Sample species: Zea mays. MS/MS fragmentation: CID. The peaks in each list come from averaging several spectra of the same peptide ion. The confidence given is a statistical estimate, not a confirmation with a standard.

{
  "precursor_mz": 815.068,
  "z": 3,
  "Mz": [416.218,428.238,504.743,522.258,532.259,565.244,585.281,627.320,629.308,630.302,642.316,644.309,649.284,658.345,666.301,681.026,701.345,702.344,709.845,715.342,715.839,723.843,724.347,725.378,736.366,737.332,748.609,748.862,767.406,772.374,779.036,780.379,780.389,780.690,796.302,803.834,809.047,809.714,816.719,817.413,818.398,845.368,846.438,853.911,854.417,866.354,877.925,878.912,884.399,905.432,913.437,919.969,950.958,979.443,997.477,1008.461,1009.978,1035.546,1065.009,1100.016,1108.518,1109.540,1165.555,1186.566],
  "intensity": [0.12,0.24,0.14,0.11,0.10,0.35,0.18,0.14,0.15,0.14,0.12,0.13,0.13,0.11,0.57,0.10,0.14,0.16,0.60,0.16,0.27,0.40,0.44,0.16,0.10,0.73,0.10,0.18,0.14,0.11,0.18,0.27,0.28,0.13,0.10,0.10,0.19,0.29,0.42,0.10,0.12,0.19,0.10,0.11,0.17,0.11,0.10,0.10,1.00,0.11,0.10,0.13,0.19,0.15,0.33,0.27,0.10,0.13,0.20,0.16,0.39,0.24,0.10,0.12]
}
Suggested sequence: INSIDFRPENPYIFATSSTDR (99%)
Mods: none; Calculated mass: 2442.1816 Da; Intensity explained: 57%; Order not shown by the fragments: F6-R7, P8-N10, S17-R21
Annotation: {"565.24": "y5+", "666.30": "y6+", "737.33": "y7+", "884.40": "y8+", "997.48": "y9+", "629.31": "y11++", "950.96": "y16++", "1008.46": "y17++", "1065.01": "y18++", "1108.52": "y19++", "1165.56": "y20++", "428.24": "b4+", "846.44": "b7+", "1186.57": "b10+", "642.32": "b11++", "723.84": "b12++", "780.39": "b13++", "853.91": "b14++", "649.28": "y6-NH3+", "979.44": "y9-H2O+", "1100.02": "y19-NH3++", "585.28": "b10-NH3++", "715.34": "b12-NH3++", "809.05": "parent-H2O+++", "715.84": "b12-NH3++ 13C", "724.35": "b12++ 13C", "854.42": "b14++ 13C"}